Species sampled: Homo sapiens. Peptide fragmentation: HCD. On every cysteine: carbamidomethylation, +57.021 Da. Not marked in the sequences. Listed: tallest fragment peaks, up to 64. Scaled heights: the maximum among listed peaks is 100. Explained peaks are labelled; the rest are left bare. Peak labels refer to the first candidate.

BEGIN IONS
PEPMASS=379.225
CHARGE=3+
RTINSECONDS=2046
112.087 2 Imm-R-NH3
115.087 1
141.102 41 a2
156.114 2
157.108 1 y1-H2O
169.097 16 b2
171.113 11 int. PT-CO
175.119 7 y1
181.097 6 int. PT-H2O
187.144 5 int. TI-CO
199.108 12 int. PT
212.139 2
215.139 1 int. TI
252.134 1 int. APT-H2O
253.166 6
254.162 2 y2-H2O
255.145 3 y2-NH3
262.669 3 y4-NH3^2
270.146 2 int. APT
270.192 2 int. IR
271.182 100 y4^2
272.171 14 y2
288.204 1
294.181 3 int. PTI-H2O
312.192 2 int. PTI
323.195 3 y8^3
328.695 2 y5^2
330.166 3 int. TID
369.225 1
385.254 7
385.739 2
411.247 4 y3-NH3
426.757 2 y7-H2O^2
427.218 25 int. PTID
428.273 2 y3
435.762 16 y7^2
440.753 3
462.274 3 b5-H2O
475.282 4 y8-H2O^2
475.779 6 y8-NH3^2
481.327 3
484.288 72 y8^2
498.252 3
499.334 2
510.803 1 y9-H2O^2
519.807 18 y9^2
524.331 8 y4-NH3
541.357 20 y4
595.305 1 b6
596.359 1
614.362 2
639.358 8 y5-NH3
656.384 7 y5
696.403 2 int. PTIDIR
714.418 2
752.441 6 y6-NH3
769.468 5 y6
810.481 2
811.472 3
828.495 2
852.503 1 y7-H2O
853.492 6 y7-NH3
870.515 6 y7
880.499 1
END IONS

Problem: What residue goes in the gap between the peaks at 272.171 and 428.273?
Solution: Here the gap is 156.102, a match for arginine (R) with its residue mass of 156.101.

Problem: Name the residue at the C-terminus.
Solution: Arginine, i.e. R.

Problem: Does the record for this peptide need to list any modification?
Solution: Negative.

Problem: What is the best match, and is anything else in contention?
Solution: {"PAPTIDIRPR": 0.99}